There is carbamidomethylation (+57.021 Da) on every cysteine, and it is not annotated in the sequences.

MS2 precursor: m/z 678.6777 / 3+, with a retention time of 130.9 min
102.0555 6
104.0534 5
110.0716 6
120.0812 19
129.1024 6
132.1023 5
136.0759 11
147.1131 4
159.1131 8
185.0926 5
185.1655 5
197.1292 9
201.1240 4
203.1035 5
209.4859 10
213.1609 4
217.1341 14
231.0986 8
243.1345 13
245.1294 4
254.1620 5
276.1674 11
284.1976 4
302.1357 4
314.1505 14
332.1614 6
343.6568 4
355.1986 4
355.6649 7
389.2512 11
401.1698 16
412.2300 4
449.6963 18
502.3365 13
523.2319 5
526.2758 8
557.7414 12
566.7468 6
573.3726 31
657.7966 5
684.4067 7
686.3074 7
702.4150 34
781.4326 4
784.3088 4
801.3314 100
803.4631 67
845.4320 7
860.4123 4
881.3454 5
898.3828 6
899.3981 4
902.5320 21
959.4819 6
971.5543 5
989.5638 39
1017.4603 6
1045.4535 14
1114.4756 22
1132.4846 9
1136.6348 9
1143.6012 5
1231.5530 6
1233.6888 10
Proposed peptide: RPSANCDPFSVTEALIRT
Match probability: 0.99
Modifications: only the fixed ones; Molecular formula: C86H140N26O29S; Monoisotopic mass: 2033.0000 Da; Error: +5.5 ppm; Bond coverage: 14 of 17; Source protein: Glutamine synthetase (GLUL, P15104); Residues: 341-358; Neutral mass: 2033.011 Da
Annotation: {"276.17": "y2 +RT", "389.25": "y3 +I", "502.34": "y4 +L", "573.37": "y5 +A", "702.42": "y6 +E", "803.46": "y7 +T", "902.53": "y8 +V", "989.56": "y9 +S", "1136.63": "y10 +F", "1233.69": "y11 +P", "254.16": "b2 +RP", "412.23": "b4 +SA", "526.28": "b5 +N", "686.31": "b6 +C", "343.66": "b6(2+)", "801.33": "b7 +D", "401.17": "b7(2+)", "898.38": "b8 +P", "449.70": "b8(2+)", "1045.45": "b9 +F", "523.23": "b9(2+)", "1132.48": "b10 +S", "566.75": "b10(2+)", "1231.55": "b11 +V", "102.06": "y1-H2O", "684.41": "y6-H2O", "971.55": "y9-H2O", "784.31": "b7-NH3", "1114.48": "b10-H2O", "557.74": "b10-H2O(2+)", "657.80": "b12-H2O(2+)", "1017.46": "a9", "185.09": "int PS", "201.12": "int VT", "203.10": "int TE-CO", "217.13": "int PF-CO", "231.10": "int TE", "245.13": "int PF", "302.14": "int TEA", "314.15": "int PFS-H2O", "332.16": "int PFS", "120.08": "immonium F"}

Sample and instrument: The sample analysed here came from Homo sapiens. Peptide fragmentation: HCD.